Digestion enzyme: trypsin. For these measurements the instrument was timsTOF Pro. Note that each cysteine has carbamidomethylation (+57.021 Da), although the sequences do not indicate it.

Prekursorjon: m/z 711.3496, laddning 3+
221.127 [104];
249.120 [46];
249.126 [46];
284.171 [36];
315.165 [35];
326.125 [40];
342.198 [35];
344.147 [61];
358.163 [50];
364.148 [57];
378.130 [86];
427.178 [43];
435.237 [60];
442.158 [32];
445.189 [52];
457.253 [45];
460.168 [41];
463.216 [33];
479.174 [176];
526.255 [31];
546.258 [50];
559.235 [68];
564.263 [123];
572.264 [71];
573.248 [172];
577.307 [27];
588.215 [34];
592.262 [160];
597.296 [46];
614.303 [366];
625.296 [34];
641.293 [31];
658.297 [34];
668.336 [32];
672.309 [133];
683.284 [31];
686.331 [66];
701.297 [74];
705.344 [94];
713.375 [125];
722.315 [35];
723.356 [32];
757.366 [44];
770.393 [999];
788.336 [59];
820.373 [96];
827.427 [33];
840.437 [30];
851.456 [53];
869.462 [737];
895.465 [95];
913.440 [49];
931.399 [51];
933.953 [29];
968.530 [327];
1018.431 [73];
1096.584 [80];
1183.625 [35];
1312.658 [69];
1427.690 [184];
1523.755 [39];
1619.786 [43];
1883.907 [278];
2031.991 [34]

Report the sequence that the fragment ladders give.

The 3+ precursor at m/z 711.3496 corresponds to a neutral mass of 2131.027 Da.

y-ion series, C-terminus onward, starting at 19.018 (water plus a proton):
y2 284.171: +265.153 = a gap that fits H + K (order open)
y(n) 614.303: +330.132 = a gap, left open
y(n) 713.375: +99.072 = V
y(n) 770.393: +57.018 = G
y(n) 869.462: +99.069 = V
y(n) 968.530: +99.068 = V
y(n) 1096.584: +128.054 = Q
y(n) 1183.625: +87.041 = S
y(n) 1312.658: +129.033 = E
y(n) 1427.690: +115.032 = D
y(n) 1883.907: +456.217 = a gap, left open
From the last y ion to the intact peptide (MH+): 248.13 = a gap that fits F + T (order open)

The b ladder begins at 1.007 (a proton) and is read from the N-terminus:
b2 249.126: +248.119 = a gap that fits F + T (order open)
b3 364.148: +115.022 = D
b4 479.174: +115.026 = D
b5 592.262: +113.088 = L/I
b6 705.344: +113.082 = L/I
b7 820.373: +115.029 = D

Result: <gap 248.119>DDLLDESQVVGV<gap 330.132><gap 265.153>, incomplete where a mass is shown. Each L may be isoleucine.

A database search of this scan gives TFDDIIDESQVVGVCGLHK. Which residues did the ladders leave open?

248.119 = TF (calculated 248.116)
330.132 = C[Carbamidomethyl]GL (calculated 330.136)
265.153 = HK (calculated 265.154)
Calculated mass 2131.026 Da; observed 2131.027 Da.

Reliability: firm, 99%
Peak annotations: 221.127 -> a2 | 249.126 -> b2 | 284.171 -> y2 | 315.165 -> internal SQV | 342.198 -> internal DII | 364.148 -> b3 | 378.130 -> internal FDD | 435.237 -> y8 2+ | 445.189 -> internal IDES | 460.168 -> internal DESQ | 479.174 -> b4 | 564.263 -> a5 | 592.262 -> b5 | 614.303 -> y5 | 705.344 -> b6 | 713.375 -> y6 | 770.393 -> y7 | 820.373 -> b7 | 827.427 -> y15 2+ | 869.462 -> y8 | 931.399 -> b8-H2O | 933.953 -> y17-NH3 2+ | 968.530 -> y9 | 1018.431 -> b9-H2O | 1096.584 -> y10 | 1183.625 -> y11 | 1312.658 -> y12 | 1427.690 -> y13 | 1523.755 -> y14-NH3 | 1883.907 -> y17